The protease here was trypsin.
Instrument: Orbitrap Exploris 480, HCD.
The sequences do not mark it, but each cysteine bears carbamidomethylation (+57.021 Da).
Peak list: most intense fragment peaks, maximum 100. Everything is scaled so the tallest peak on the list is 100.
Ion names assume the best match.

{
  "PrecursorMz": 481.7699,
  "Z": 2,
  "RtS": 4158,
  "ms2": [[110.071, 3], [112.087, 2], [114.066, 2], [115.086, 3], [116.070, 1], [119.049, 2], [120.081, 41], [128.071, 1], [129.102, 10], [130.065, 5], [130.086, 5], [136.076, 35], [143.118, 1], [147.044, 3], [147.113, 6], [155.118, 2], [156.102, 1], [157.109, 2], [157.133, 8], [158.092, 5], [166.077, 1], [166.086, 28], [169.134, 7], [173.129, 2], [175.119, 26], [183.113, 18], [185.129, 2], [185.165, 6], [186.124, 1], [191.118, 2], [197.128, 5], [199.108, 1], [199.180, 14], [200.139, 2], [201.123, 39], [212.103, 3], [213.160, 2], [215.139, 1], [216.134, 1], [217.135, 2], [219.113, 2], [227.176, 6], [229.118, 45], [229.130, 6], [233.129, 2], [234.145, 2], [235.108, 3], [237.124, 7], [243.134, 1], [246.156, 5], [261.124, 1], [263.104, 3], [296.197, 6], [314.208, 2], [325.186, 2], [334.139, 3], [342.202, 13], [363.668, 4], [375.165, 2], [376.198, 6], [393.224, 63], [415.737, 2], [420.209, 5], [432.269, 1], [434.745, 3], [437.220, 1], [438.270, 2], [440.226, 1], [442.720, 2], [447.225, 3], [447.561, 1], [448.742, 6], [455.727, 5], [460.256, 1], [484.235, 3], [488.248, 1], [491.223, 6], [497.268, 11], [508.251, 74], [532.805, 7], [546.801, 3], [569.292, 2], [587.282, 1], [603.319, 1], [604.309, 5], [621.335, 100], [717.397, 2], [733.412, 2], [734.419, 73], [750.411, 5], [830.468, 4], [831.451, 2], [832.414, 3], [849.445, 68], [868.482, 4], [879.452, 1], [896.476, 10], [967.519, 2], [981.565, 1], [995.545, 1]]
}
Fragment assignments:
175.12 y1
246.16 y2
393.22 y3
508.25 y4
621.34 y5
734.42 y6
849.45 y7
229.12 b2
342.20 b3
157.11 y1-H2O
158.09 y1-NH3
229.13 y2-NH3
376.20 y3-NH3
491.22 y4-NH3
603.32 y5-H2O
604.31 y5-NH3
717.40 y6-NH3
832.41 y7-NH3
201.12 a2
314.21 a3
191.12 internal-FA-CO
199.18 internal-IL-CO
219.11 internal-FA
227.18 internal-IL
235.11 internal-DF-CO
263.10 internal-DF
334.14 internal-DFA
447.23 internal-LDFA
112.09 imm. R-NH3
120.08 imm. F
Candidates:
1) LDILDFAR: 99%
Molecular formula: C44H71N11O13; Theoretical neutral mass: 961.5233 Da; Precursor mass error: +2.0 ppm; Backbone bonds with an ion: 7 of 7; Taxon: Dehalobacter restrictus; Measured neutral mass: 961.525 Da; Residues whose order the peaks leave open: none